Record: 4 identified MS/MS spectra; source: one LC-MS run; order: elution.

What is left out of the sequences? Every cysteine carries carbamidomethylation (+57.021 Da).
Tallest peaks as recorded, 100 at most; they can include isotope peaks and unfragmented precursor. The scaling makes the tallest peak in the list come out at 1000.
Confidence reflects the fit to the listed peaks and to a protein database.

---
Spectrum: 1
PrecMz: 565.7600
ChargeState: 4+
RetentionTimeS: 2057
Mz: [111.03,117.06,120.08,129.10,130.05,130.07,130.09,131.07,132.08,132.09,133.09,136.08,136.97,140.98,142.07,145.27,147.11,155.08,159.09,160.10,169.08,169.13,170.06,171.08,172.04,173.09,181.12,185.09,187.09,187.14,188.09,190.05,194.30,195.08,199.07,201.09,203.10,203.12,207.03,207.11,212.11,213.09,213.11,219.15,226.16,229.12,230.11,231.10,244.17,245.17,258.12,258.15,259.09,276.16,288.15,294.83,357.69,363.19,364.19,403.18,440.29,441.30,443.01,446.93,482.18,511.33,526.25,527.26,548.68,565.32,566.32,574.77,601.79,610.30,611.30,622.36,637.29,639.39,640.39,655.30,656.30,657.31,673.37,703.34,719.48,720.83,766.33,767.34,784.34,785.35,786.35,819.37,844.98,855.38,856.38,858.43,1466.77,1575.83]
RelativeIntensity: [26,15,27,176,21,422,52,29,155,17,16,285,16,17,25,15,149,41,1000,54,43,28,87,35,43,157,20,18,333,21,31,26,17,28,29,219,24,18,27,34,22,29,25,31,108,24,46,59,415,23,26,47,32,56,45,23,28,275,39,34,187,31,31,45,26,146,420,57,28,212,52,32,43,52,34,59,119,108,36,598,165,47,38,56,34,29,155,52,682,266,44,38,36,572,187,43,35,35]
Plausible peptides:
#1 MRDKATQTESAWAEEYSEK (probable, 90%)
Intensity explained: 68% | Bonds covered: 11 of 18 | From protein: Protein FAM117B (FAM117B, Q6P1L5)
Ion assignments:
* 147.11 = y_1
* 276.16 = y_2
* 363.19 = y_3
* 526.25 = y_4
* 655.30 = y_5
* 784.34 = y_6
* 855.38 = y_7
* 288.15 = b_2
* 403.18 = b_3
* 574.77 = b_10^2
* 610.30 = b_11^2
* 703.34 = b_12^2
* 129.10 = y_1-H2O
* 130.09 = y_1-NH3
* 258.15 = y_2-H2O
* 130.07 = y_2-NH3^2
* 173.09 = y_3-H2O^2
* 637.29 = y_5-H2O
* 766.33 = y_6-H2O
* 601.79 = b_11-NH3^2
* 201.09 = internal AE
* 203.10 = internal TE-CO
* 212.11 = internal TQ-H2O
* 213.09 = internal TE-H2O
* 230.11 = internal TQ
* 231.10 = internal TE
* 258.12 = internal AW
* 259.09 = internal EE
* 136.08 = imm. Y
* 159.09 = imm. W
* 160.10 = imm. W iso1
* 364.19 = y_3 iso1
* 527.26 = y_4 iso1
* 656.30 = y_5 iso1
* 657.31 = y_5 iso2
* 767.34 = y_6-H2O iso1
* 785.35 = y_6 iso1
* 786.35 = y_6 iso2
* 856.38 = y_7 iso1

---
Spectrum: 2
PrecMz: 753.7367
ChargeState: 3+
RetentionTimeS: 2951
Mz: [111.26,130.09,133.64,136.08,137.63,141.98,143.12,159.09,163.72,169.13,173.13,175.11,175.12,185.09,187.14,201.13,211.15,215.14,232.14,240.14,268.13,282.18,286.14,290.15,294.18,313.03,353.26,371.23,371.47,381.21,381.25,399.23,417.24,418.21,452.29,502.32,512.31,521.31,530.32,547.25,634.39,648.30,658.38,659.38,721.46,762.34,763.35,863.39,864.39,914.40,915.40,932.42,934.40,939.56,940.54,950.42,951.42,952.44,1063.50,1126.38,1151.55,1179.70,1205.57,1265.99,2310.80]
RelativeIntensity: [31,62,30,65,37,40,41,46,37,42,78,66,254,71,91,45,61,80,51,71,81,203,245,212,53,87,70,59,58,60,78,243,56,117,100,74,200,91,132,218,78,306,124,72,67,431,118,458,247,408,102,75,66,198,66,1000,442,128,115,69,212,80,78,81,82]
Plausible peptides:
#1 TTTLLQPIAVASLSTNTEQDR (confident, 99%)
Intensity explained: 70% | Bonds covered: 13 of 20 | From protein: Protein FAM117B (FAM117B, Q6P1L5)
Ion assignments:
* 175.12 = y_1
* 290.15 = y_2
* 418.21 = y_3
* 547.25 = y_4
* 648.30 = y_5
* 762.34 = y_6
* 863.39 = y_7
* 950.42 = y_8
* 1063.50 = y_9
* 417.24 = b_4
* 530.32 = b_5
* 658.38 = b_6
* 939.56 = b_9
* 932.42 = y_8-H2O
* 185.09 = b_2-H2O
* 286.14 = b_3-H2O
* 399.23 = b_4-H2O
* 512.31 = b_5-H2O
* 175.11 = a_2
* 502.32 = a_5
* 173.13 = internal SL-CO
* 187.14 = internal TL-CO
* 201.13 = internal SL
* 211.15 = internal PI
* 215.14 = internal TL
* 282.18 = internal PIA
* 381.25 = internal PIAV
* 452.29 = internal LLQP
* 659.38 = b_6 iso1
* 763.35 = y_6 iso1
* 864.39 = y_7 iso1
* 951.42 = y_8 iso1

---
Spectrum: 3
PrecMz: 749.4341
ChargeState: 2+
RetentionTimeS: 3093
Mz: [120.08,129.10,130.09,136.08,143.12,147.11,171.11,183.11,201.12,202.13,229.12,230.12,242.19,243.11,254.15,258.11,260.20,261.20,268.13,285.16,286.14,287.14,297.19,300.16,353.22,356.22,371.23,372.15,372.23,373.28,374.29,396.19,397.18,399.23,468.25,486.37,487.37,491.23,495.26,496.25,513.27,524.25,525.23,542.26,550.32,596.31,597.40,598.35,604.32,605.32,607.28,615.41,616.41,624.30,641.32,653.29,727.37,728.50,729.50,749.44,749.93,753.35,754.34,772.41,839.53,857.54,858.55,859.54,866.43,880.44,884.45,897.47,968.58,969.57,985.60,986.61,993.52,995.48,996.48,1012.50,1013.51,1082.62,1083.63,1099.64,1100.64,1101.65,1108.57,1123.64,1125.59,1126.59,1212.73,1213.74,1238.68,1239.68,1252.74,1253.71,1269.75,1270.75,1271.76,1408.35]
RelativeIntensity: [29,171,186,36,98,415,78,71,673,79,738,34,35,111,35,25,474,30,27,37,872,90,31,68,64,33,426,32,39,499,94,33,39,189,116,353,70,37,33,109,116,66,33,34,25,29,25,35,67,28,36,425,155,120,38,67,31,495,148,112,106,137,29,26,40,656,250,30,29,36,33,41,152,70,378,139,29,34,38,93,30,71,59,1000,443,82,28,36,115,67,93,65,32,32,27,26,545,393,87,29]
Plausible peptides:
#1 VEGLNQEIEIIIK (confident, 99%)
Intensity explained: 89% | Bonds covered: 11 of 12 | From protein: Protein FAM117B (FAM117B, Q6P1L5)
Ion assignments:
* 147.11 = y_1
* 260.20 = y_2
* 373.28 = y_3
* 486.37 = y_4
* 615.41 = y_5
* 728.50 = y_6
* 857.54 = y_7
* 985.60 = y_8
* 1099.64 = y_9
* 550.32 = y_9^2
* 1212.73 = y_10
* 1269.75 = y_11
* 229.12 = b_2
* 286.14 = b_3
* 399.23 = b_4
* 513.27 = b_5
* 1012.50 = b_9
* 1125.59 = b_10
* 1238.68 = b_11
* 129.10 = y_1-H2O
* 130.09 = y_1-NH3
* 242.19 = y_2-H2O
* 597.40 = y_5-H2O
* 839.53 = y_7-H2O
* 1082.62 = y_9-NH3
* 268.13 = b_3-H2O
* 495.26 = b_5-H2O
* 496.25 = b_5-NH3
* 624.30 = b_6-NH3
* 753.35 = b_7-NH3
* 866.43 = b_8-NH3
* 995.48 = b_9-NH3
* 201.12 = a_2
* 371.23 = a_4
* 749.44 = prec^2
* 143.12 = internal GL-CO
* 171.11 = internal GL
* 243.11 = internal NQ
* 258.11 = internal QE
* 285.16 = internal GLN
* 300.16 = internal EGL
* 356.22 = internal IEI
* 372.15 = internal NQE
* 202.13 = a_2 iso1
* 230.12 = b_2 iso1
* 261.20 = y_2 iso1
* 287.14 = b_3 iso1
* 372.23 = a_4 iso1
* 374.29 = y_3 iso1
* 487.37 = y_4 iso1
* 616.41 = y_5 iso1
* 729.50 = y_6 iso1
* 749.93 = prec^2 iso1
* 858.55 = y_7 iso1
* 859.54 = y_7 iso2
* 986.61 = y_8 iso1
* 996.48 = b_9-NH3 iso1
* 1013.51 = b_9 iso1
* 1083.63 = y_9-NH3 iso1
* 1100.64 = y_9 iso1
* 1101.65 = y_9 iso2
* 1126.59 = b_10 iso1
* 1213.74 = y_10 iso1
* 1239.68 = b_11 iso1
* 1270.75 = y_11 iso1
* 1271.76 = y_11 iso2

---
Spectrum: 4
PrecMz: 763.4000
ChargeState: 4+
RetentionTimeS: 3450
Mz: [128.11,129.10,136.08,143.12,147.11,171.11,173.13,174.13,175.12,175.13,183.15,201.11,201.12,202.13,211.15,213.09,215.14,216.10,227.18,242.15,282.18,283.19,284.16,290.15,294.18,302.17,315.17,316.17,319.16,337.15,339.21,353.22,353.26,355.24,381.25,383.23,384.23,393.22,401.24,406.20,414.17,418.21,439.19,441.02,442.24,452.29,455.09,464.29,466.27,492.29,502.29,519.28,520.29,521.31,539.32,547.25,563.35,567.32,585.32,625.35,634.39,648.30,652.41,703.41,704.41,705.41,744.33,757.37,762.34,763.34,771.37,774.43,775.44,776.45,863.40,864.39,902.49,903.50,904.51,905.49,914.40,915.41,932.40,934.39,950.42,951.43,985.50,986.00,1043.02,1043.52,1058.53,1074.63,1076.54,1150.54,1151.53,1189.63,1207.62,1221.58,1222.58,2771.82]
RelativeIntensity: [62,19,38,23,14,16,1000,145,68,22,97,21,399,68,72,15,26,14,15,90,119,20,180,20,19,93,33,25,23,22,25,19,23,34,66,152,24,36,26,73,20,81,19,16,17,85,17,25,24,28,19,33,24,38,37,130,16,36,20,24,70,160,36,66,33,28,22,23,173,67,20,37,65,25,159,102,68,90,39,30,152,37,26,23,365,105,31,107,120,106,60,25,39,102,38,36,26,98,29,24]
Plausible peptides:
#1 SLTVTTGMTTTLLQ(deam)PIAVASLSTNTEQDR (probable, 90%)
#2 SLTVTTGMTTTLLQPIAVASLSTNTEQDR picked at isotope +1 (unlikely, 10%)
Intensity explained: 65% | Bonds covered: 14 of 28 | From protein: Protein FAM117B (FAM117B, Q6P1L5)
Ion assignments (best match):
* 175.12 = y_1
* 290.15 = y_2
* 418.21 = y_3
* 547.25 = y_4
* 648.30 = y_5
* 863.40 = y_7
* 950.42 = y_8
* 1150.54 = y_10
* 1221.58 = y_11
* 201.12 = b_2
* 302.17 = b_3
* 401.24 = b_4
* 502.29 = b_5
* 1207.62 = b_12
* 744.33 = y_6-H2O
* 932.40 = y_8-H2O
* 284.16 = b_3-H2O
* 383.23 = b_4-H2O
* 585.32 = b_6-H2O
* 1076.54 = b_11-H2O
* 1189.63 = b_12-H2O
* 173.13 = a_2
* 143.12 = internal AV-CO
* 171.11 = internal AV
* 183.15 = internal PI-CO
* 211.15 = internal PI
* 215.14 = internal LT
* 216.10 = internal TN
* 227.18 = internal LL
* 242.15 = internal AVA
* 282.18 = internal PIA
* 355.24 = internal IAVA
* 381.25 = internal PIAV
* 452.29 = internal PIAVA
* 539.32 = internal PIAVAS
* 174.13 = a_2 iso1
* 202.13 = b_2 iso1
* 283.19 = internal PIA iso1
* 384.23 = b_4-H2O iso1
* 864.39 = y_7 iso1
* 951.43 = y_8 iso1
* 1222.58 = y_11 iso1

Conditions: Biological source: Homo sapiens. MS2 fragmentation method: HCD.